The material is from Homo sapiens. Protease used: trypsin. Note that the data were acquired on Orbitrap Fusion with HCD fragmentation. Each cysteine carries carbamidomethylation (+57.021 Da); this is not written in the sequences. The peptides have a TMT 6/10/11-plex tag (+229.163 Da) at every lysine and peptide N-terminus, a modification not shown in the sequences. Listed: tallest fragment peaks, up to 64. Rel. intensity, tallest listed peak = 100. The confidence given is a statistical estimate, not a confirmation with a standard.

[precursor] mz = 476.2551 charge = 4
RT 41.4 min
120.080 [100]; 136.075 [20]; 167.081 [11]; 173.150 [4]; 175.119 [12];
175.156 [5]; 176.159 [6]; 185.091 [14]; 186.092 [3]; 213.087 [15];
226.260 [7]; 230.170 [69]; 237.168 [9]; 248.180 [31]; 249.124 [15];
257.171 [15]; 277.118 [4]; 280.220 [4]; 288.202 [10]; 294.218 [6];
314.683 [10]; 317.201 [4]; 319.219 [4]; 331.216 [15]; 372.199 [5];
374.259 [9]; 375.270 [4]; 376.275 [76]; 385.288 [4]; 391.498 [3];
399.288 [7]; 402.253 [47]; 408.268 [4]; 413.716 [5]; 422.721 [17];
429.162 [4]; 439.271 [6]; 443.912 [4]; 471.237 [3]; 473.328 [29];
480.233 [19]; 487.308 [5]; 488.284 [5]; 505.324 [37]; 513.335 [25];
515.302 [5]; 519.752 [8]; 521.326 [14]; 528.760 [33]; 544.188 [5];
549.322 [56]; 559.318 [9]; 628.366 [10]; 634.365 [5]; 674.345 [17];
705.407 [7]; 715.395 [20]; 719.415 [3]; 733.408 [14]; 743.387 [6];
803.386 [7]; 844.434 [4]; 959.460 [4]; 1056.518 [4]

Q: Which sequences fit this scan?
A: TAFPSLPDTDDHK (0.99)

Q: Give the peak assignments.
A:
376.275 → y1+
513.335 → y2+
257.171 → y2++
628.366 → y3+
314.683 → y3++
743.387 → y4+
372.199 → y4++
844.434 → y5+
422.721 → y5++
959.460 → y6+
480.233 → y6++
1056.518 → y7+
528.760 → y7++
331.216 → b1+
402.253 → b2+
549.322 → b3+
733.408 → b5+
413.716 → y5-H2O++
519.752 → y7-H2O++
715.395 → b5-H2O+
374.259 → a2+
521.326 → a3+
705.407 → a5+
167.081 → int PS-H2O
185.091 → int PS
213.087 → int PD
429.162 → int PDTD
544.188 → int PDTDD
120.080 → imm. F
230.170 → cleaved tag

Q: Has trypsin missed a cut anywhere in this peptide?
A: None present.

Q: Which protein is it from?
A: Acyl-coenzyme A diphosphatase NUDT19 (NUDT19, A8MXV4), residues 99 to 111.